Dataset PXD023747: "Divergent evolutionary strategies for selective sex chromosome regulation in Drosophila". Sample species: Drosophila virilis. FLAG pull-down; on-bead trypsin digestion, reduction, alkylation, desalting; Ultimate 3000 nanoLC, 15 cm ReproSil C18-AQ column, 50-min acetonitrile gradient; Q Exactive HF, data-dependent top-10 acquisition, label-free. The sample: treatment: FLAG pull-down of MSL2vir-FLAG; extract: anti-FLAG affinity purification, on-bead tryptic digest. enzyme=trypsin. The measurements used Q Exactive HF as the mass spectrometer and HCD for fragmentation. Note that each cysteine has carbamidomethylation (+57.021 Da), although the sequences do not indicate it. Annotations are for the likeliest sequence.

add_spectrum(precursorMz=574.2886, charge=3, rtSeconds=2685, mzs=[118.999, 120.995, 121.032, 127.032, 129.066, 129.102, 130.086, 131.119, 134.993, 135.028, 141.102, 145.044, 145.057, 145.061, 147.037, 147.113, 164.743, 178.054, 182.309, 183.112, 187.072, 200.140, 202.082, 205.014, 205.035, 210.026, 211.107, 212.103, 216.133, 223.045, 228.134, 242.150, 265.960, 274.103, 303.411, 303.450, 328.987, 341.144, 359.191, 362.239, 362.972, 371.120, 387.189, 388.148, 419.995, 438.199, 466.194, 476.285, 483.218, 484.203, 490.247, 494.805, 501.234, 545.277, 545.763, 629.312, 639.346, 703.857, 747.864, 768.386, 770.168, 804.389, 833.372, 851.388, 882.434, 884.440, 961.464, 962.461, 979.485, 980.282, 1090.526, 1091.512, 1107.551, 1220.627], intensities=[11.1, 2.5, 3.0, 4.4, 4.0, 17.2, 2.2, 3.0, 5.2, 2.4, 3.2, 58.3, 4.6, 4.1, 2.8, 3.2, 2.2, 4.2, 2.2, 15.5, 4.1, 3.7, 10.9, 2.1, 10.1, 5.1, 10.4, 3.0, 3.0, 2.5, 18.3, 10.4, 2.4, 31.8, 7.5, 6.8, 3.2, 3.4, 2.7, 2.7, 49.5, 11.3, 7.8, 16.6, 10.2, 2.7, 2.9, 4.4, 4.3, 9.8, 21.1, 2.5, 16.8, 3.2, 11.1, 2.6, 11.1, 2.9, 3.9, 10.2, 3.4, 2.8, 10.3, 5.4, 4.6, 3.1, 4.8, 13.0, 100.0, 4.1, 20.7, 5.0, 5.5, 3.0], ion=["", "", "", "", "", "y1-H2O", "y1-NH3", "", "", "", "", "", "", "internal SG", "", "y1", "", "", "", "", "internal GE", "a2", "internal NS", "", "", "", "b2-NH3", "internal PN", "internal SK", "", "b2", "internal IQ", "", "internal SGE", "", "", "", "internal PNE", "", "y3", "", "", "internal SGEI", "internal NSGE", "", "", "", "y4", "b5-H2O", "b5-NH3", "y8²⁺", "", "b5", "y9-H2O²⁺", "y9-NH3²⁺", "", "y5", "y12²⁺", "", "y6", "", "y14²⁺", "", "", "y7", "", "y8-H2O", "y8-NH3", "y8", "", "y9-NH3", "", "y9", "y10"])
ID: INSGEIQPNEYNSKK
Estimated probability: 0.99
PTMs: none; Elemental formula: C73H117N21O27; Monoisotopic mass: 1719.8428 Da; Share of listed intensity explained: 58%; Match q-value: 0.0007; From protein: Uncharacterized protein (Dvir\GJ10887, B4M473); Residues: 225-239; Species: Drosophila virilis; Measured neutral mass: 1719.844 Da; Residues the ladder does not order: G4-E5, S13-K14